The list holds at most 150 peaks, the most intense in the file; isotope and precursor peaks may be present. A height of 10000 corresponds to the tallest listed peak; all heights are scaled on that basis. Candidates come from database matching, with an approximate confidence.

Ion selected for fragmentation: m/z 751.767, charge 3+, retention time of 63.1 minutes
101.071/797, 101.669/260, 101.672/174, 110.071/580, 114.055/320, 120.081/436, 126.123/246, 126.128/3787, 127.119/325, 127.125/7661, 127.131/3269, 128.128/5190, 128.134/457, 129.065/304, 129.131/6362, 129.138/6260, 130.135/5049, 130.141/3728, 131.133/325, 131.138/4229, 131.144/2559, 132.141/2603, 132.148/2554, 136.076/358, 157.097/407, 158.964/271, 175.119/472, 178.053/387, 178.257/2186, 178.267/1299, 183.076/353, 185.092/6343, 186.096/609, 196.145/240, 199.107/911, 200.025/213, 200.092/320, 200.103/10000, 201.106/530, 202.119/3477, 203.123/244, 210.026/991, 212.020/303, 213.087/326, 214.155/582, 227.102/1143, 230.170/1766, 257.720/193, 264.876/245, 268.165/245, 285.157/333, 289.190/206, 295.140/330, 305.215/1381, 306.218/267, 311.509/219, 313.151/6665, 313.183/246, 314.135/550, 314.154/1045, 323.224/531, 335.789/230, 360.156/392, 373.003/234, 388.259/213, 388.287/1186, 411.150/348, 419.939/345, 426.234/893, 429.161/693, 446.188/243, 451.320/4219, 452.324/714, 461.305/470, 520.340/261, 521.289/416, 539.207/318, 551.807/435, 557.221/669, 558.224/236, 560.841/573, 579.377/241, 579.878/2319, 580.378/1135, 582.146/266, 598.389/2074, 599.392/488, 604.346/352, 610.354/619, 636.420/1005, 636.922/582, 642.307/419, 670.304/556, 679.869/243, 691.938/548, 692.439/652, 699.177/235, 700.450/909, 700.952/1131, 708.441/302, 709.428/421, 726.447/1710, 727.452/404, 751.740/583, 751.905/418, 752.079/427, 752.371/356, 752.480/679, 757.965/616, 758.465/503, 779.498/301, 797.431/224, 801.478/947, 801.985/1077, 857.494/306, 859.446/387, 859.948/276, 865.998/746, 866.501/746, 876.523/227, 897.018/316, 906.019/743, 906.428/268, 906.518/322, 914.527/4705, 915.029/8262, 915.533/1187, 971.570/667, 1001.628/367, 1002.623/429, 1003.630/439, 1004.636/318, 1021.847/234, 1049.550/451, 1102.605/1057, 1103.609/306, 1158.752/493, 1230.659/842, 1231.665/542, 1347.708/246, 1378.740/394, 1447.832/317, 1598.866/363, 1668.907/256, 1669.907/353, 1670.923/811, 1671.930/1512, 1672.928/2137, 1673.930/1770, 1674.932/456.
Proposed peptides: {"(ac)-AAQIPESDQIK(tmtpro)QFK(tmtpro)": "99%"}
Modifications: acetylation on the N-terminus, a TMTpro tag on K11 and a TMTpro tag on K14
Chemical formula: C89[13C]14H167N21[15N]4O30
Monoisotopic mass: 2252.2662 Da
Matched intensity: 67%
Bond coverage: 13 of 13
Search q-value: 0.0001
Species: Mus musculus
Residues the ladder does not order: none
Peak identities: imm Q 101.07, b1 114.06, imm F 120.08, reporter ion 126.12, reporter ion 126.13, reporter ion 127.12, reporter ion 127.13, reporter ion 127.13, reporter ion 128.13, reporter ion 128.13, reporter ion 129.13, reporter ion 129.14, reporter ion 130.14, reporter ion 130.14, reporter ion 131.13, reporter ion 131.14, reporter ion 131.14, reporter ion 132.14, reporter ion 132.15, a2 157.10, b2 185.09, b2 iso1 186.10, a3 285.16, b3-H2O 295.14, intact tag 305.22, intact tag iso1 306.22, b3 313.15, internal PES 314.14, b3 iso1 314.15, b4 426.23, internal PESD 429.16, y1 451.32, y1 iso1 452.32, internal PESDQ 557.22, internal PESDQ iso1 558.22, y4++ 579.88, y2-H2O 580.38, y2 598.39, y2 iso1 599.39, y5++ 636.42, y5++ iso1 636.92, internal PESDQI 670.30, y6-NH3++ 691.94, y6-NH3++ iso1 692.44, y6++ 700.45, y6++ iso1 700.95, y3-H2O 708.44, y3-NH3 709.43, y3 726.45, y3 iso1 727.45, y7++ 757.97, y7++ iso1 758.47, y8++ 801.48, y8++ iso1 801.99, y9-NH3++ 857.49, y9++ 866.00, y9++ iso1 866.50, y10-NH3++ 906.02, y10-NH3++ iso1 906.52, y10++ 914.53, y10++ iso1 915.03, y10++ iso2 915.53, y4 1158.75

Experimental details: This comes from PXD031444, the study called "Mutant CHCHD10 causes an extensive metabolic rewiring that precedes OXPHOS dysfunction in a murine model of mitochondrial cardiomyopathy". Organism(s): Mus musculus. The sample: material: heart. The digestion used trypsin. Acquisition details: instrument Orbitrap Fusion Lumos, fragmentation HCD.